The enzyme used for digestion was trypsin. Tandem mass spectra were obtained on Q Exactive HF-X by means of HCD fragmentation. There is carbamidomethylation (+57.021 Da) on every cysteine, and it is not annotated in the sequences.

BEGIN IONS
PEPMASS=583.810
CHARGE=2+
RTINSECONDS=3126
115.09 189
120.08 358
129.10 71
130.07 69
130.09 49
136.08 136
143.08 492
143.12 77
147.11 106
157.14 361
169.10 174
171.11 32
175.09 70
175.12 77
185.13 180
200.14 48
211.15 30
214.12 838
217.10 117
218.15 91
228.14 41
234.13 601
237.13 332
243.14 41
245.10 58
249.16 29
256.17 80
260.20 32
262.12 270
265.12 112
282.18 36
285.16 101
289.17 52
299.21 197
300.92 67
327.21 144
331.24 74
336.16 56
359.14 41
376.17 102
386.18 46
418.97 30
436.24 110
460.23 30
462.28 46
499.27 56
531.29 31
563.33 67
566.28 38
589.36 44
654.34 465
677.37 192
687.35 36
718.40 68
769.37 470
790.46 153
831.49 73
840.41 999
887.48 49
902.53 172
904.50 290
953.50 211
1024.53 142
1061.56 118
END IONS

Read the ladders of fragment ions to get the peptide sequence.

For the precursor at m/z 583.810 in charge state 2+, the neutral mass is 1165.605 Da.

y series, C-terminal end first, starting from the mass of water plus a proton (19.018):
y1 175.12: +156.10 = R
y2 289.17: +114.05 = N
y3 436.24: +147.07 = F
y5 654.34: +218.10 = a gap that could be A + F
y6 769.37: +115.03 = D
y7 840.41: +71.04 = A
y8 953.50: +113.09 = L/I
y9 1024.53: +71.03 = A
Step from the last y ion to MH+: 142.08 = tentatively A + A

b fragments, read from the N-terminus, starting with one proton (1.007):
b2 143.08: +142.07 = tentatively A + A
b3 214.12: +71.04 = A
b4 327.21: +113.09 = L/I

Reading, N- to C-terminus: {142.07}ALAD{218.10}FNR (unresolved stretches are given as masses). Mass does not tell L from I, so L stands for either.

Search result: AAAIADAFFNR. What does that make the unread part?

- AA: calculated 142.074, observed 142.07
- AF: calculated 218.106, observed 218.10
Peptide mass: 1165.588 Da (calculated).

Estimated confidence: 99%
Fragment annotation: 115.09: a2; 120.08: immonium F; 143.08: b2; 157.14: int(AI-28); 175.12: y1; 185.13: int(AI); 214.12: b3; 234.13: int(FN-28); 256.17: int(AAI); 262.12: int(FN); 289.17: y2; 299.21: a4; 327.21: b4; 436.24: y3; 566.28: y4-17; 654.34: y5; 769.37: y6; 840.41: y7; 953.50: y8; 1024.53: y9